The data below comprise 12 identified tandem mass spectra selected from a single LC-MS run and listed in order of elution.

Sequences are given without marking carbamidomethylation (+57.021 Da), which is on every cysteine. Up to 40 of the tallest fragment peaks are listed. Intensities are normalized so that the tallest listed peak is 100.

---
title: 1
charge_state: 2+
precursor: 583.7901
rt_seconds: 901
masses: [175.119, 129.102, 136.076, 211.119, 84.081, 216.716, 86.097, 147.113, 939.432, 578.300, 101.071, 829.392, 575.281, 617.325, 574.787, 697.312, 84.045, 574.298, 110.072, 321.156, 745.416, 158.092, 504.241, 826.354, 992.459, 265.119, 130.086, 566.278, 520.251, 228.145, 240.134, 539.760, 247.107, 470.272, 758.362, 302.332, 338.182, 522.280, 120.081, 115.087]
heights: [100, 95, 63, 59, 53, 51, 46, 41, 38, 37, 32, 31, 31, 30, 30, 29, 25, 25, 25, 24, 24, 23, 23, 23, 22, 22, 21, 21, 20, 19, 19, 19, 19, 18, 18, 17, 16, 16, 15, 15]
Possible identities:
- ARLECQAYR (very strong, 99%)
Bonds covered: 6 of 8; Measured neutral mass: 1165.566 Da
Labelled peaks: 84.045 imm(E-H2O), 86.097 imm(L/I), 101.071 imm(Q), 136.076 imm(Y), 158.092 y1-NH3, 175.119 y1, 211.119 b2-NH3, 228.145 b2, 321.156 y2-NH3, 338.182 y2, 470.272 b4, 520.251 y4-NH3, 539.760 y8-NH3++, 574.787 prec-H2O++, 575.281 prec-NH3++, 697.312 y5, 758.362 b6, 826.354 y6, 829.392 b7, 939.432 y7, 992.459 b8

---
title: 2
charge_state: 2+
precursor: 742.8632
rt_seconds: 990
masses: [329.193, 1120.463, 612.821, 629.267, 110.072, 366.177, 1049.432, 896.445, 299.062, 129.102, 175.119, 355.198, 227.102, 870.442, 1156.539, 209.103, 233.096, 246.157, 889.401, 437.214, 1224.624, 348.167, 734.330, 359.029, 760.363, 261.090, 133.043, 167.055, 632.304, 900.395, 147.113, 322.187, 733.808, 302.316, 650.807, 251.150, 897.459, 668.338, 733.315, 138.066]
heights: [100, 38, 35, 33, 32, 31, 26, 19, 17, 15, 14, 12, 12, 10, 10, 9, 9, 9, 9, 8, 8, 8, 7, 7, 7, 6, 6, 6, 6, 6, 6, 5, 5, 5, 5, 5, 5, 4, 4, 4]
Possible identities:
- MEPEKQQGLDPGR (strong, 90%)
Bonds covered: 4 of 12; Measured neutral mass: 1483.712 Da
Labelled peaks: 175.119 y1, 233.096 a2, 261.090 b2, 329.193 y3, 355.198 internal-PEK, 612.821 y11++, 668.338 y12-H2O++, 870.442 y8, 1156.539 b10, 1224.624 y11
Another precursor seems to contribute: DLHACEQGAEEAR (2+), giving 246.157 y2, 366.177 b3, 437.214 b4, 632.304 y6, 760.363 y7, 889.401 y8, 1049.432 y9, 1120.463 y10

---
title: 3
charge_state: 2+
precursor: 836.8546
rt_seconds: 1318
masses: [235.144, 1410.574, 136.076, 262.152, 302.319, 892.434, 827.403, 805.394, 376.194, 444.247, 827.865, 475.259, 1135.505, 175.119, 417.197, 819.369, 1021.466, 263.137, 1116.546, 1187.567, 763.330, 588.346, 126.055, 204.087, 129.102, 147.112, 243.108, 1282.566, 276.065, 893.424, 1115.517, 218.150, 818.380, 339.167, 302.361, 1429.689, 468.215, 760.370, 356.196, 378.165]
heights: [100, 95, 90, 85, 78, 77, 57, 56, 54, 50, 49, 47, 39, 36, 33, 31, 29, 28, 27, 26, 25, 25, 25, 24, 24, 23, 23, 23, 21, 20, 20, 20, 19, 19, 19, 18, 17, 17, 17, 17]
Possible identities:
- YVDCNESGCIVNSR (very strong, 99%)
Bonds covered: 11 of 13; Measured neutral mass: 1671.695 Da
Labelled peaks: 136.076 imm(Y), 175.119 y1, 235.144 a2, 262.152 y2, 263.137 b2, 276.065 internal-DC, 376.194 y3, 378.165 b3, 475.259 y4, 588.346 y5, 805.394 y7, 827.865 prec-H2O++, 892.434 y8, 1021.466 y9, 1135.505 y10, 1410.574 y12

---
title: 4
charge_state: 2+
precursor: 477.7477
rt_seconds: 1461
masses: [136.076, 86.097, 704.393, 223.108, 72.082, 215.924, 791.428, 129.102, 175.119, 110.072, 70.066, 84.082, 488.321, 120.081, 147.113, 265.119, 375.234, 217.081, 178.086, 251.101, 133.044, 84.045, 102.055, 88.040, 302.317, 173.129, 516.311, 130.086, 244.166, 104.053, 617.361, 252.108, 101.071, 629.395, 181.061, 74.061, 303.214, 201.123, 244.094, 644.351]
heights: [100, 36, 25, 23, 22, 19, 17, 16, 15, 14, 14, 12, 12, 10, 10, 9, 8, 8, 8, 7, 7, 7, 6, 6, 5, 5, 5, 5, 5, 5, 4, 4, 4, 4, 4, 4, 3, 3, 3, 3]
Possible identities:
- YSSEISLR (very strong, 99%)
Bonds covered: 6 of 7; Measured neutral mass: 953.481 Da
Labelled peaks: 84.045 imm(E-H2O), 86.097 imm(L/I), 102.055 imm(E), 136.076 imm(Y), 173.129 internal-IS-CO, 175.119 y1, 201.123 internal-IS, 217.081 internal-SE, 223.108 a2, 251.101 b2, 375.234 y3, 488.321 y4, 617.361 y5, 704.393 y6, 791.428 y7

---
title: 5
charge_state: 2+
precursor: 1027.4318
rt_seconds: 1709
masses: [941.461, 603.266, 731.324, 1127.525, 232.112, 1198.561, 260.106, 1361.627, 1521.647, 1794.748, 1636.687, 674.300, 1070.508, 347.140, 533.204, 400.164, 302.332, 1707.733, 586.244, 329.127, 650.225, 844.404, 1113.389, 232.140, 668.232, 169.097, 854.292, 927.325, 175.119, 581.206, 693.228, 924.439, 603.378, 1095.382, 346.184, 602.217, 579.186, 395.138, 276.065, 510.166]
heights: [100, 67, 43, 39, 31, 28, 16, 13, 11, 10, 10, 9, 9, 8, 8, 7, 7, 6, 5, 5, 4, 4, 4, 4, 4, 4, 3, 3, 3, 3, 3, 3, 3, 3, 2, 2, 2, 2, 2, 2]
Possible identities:
- CVSADCYAGEPIGAPCNGR (very strong, 99%)
Bonds covered: 16 of 18; Measured neutral mass: 2052.849 Da
Labelled peaks: 169.097 internal-AP, 175.119 y1, 232.112 a2, 232.140 y2, 260.106 b2, 276.065 internal-DC, 329.127 b3-H2O, 346.184 y3, 347.140 b3, 395.138 internal-CYA, 400.164 b4-H2O, 510.166 internal-ADCY, 533.204 b5, 586.244 y5-NH3, 603.266 y5, 674.300 y6, 693.228 b6, 731.324 y7, 844.404 y8, 924.439 y9-NH3, 927.325 b8, 941.461 y9, 1070.508 y10, 1095.382 b10-H2O, 1113.389 b10, 1127.525 y11, 1198.561 y12, 1361.627 y13, 1521.647 y14, 1636.687 y15, 1707.733 y16, 1794.748 y17

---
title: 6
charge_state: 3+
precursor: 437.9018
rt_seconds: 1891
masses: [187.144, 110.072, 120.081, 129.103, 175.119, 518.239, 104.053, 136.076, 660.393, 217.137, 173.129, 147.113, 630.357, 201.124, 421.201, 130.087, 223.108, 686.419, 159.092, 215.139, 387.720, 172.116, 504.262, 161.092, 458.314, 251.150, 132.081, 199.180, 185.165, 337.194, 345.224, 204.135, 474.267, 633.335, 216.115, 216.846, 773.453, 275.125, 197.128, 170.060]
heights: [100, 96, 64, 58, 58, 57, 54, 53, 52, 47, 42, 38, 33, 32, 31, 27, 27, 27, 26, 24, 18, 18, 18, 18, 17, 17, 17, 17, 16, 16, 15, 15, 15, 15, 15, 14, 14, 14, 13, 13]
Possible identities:
- MLLLHSVPGCGK (strong, 90%)
Bonds covered: 4 of 11; Measured neutral mass: 1310.684 Da
Labelled peaks: 104.053 imm(M), 110.072 imm(H), 129.103 y1-H2O, 130.087 y1-NH3, 147.113 y1, 204.135 y2, 217.137 a2, 421.201 y8++, 518.239 y5

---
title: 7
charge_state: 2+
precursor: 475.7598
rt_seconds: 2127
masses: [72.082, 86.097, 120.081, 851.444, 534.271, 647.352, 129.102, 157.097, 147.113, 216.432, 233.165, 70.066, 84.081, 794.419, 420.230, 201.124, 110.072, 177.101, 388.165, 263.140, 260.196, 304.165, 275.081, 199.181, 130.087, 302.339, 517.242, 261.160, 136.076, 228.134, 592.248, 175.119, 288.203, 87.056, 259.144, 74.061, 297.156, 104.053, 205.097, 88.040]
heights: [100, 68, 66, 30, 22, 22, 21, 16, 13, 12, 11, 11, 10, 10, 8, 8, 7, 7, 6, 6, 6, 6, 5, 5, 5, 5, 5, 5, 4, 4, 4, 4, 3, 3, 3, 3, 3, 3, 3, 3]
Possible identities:
- VGFLNCIK (very strong, 99%)
Bonds covered: 7 of 7; Measured neutral mass: 949.505 Da
Labelled peaks: 72.082 imm(V), 84.081 imm(K-NH3), 86.097 imm(L/I), 87.056 imm(N), 120.081 imm(F), 129.102 a2, 130.087 y1-NH3, 147.113 y1, 157.097 b2, 177.101 internal-GF-CO, 205.097 internal-GF, 228.134 internal-LN, 233.165 internal-FL-CO, 260.196 y2, 261.160 internal-FL, 275.081 internal-NC, 304.165 b3, 388.165 internal-LNC, 420.230 y3, 517.242 y4-NH3, 534.271 y4, 647.352 y5, 794.419 y6, 851.444 y7

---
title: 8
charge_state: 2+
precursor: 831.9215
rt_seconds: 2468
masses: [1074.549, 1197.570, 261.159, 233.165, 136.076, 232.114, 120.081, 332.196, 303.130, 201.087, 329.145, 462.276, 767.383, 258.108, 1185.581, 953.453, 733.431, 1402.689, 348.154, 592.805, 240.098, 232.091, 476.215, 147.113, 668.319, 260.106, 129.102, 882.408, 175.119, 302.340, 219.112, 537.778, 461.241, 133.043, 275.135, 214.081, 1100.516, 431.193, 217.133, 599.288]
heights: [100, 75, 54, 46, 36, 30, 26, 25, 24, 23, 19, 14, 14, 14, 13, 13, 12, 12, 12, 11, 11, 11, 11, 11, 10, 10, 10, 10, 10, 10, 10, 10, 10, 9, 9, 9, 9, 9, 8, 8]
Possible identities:
- IFAEQPEDGTIAMLK (very strong, 99%)
Bonds covered: 7 of 14; Measured neutral mass: 1661.828 Da
Labelled peaks: 120.081 imm(F), 129.102 y1-H2O, 147.113 y1, 201.087 internal-AE, 219.112 internal-FA, 233.165 a2, 240.098 internal-EQ-H2O, 258.108 internal-EQ, 261.159 b2, 329.145 internal-AEQ, 332.196 b3, 348.154 internal-FAE, 461.241 b4, 462.276 y4, 476.215 internal-FAEQ, 537.778 y10++, 592.805 y11-H2O++, 733.431 y7, 1074.549 y10, 1185.581 y11-NH3, 1402.689 y13

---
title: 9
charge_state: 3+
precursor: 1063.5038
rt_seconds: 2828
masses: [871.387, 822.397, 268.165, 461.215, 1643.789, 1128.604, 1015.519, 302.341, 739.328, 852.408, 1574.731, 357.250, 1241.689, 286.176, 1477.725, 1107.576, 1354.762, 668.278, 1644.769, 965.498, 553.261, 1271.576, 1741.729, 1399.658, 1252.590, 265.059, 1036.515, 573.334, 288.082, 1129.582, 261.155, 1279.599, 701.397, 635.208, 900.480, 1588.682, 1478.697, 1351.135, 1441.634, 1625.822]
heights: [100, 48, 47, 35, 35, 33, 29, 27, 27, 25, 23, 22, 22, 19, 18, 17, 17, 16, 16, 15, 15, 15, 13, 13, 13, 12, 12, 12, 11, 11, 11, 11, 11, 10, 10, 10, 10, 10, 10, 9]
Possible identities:
- DGDAEDSSQNSTGNDKNVLLLDQAQGLLDR (strong, 90%)
Bonds covered: 8 of 29; Measured neutral mass: 3187.490 Da
Labelled peaks: 288.082 b3, 573.334 y5, 701.397 y6, 900.480 y8, 1015.519 y9, 1128.604 y10, 1241.689 y11, 1354.762 y12

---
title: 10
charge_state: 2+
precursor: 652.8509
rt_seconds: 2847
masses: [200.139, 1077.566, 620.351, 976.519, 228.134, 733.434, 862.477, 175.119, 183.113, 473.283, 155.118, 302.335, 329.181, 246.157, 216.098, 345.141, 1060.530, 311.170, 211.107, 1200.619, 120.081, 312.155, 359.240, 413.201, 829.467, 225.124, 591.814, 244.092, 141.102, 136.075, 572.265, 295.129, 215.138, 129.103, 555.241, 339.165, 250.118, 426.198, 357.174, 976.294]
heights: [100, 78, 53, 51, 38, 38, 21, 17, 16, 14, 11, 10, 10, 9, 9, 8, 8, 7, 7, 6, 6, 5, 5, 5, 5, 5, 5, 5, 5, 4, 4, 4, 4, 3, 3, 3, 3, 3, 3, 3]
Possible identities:
- NLTNEIFNLAR (very strong, 99%)
Bonds covered: 9 of 10; Measured neutral mass: 1303.687 Da
Labelled peaks: 120.081 imm(F), 175.119 y1, 200.139 a2, 211.107 b2-NH3, 215.138 internal-LT, 216.098 internal-TN, 228.134 b2, 244.092 internal-NE, 246.157 y2, 311.170 b3-H2O, 312.155 b3-NH3, 329.181 b3, 339.165 internal-NEI-H2O, 345.141 internal-TNE, 357.174 internal-NEI, 359.240 y3, 426.198 b4-NH3, 473.283 y4, 555.241 b5-NH3, 572.265 b5, 620.351 y5, 733.434 y6, 862.477 y7, 976.519 y8, 1077.566 y9

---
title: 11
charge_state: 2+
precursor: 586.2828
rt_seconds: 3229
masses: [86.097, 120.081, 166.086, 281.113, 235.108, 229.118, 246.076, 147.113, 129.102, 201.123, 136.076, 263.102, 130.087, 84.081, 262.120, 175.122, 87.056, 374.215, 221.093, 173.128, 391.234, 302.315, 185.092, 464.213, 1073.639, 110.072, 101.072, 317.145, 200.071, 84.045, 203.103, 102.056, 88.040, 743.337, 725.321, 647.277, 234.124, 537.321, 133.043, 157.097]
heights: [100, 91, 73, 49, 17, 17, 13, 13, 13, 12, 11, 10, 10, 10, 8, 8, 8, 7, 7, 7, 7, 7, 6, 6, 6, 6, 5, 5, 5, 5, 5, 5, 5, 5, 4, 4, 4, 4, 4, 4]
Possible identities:
- TTNFNSLLDF (very strong, 99%)
Bonds covered: 5 of 9; Measured neutral mass: 1170.551 Da
Labelled peaks: 86.097 imm(L/I), 87.056 imm(N), 88.040 imm(D), 120.081 imm(F), 166.086 y1, 173.128 internal-SL-CO, 185.092 b2-H2O, 201.123 internal-SL, 203.103 b2, 229.118 internal-LD, 234.124 internal-NF-CO, 262.120 internal-NF, 263.102 y2-H2O, 281.113 y2, 317.145 b3, 464.213 b4, 647.277 b6-H2O

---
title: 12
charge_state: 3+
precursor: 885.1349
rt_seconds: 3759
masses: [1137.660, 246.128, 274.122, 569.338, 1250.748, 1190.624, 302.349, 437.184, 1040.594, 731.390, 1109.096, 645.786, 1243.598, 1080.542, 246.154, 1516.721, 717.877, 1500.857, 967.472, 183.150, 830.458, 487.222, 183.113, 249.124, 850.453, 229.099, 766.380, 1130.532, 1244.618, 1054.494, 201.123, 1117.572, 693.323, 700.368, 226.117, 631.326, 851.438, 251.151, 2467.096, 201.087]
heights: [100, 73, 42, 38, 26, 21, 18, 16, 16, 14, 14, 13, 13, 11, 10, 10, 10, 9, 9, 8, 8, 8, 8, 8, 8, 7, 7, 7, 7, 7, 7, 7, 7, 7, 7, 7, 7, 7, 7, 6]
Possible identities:
- CLYTEMNAAVHILPPLVGIVSEAR (strong, 90%)
Bonds covered: 8 of 23; Measured neutral mass: 2652.383 Da
Labelled peaks: 201.087 internal-EA, 246.128 a2, 246.154 y2, 251.151 internal-HI, 274.122 b2, 437.184 b3, 569.338 y11++, 645.786 b11++, 693.323 b12-H2O++, 830.458 y8, 1040.594 y10, 1109.096 y21++, 1137.660 y11, 1190.624 y22++, 1250.748 y12, 1516.721 b13

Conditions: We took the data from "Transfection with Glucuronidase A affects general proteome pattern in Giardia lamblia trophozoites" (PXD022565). Sampled organism(s): Giardia duodenalis assemblage B. Proteins were subjected to digestion with trypsin. MS2 spectra: HCD, acquired on Q Exactive HF.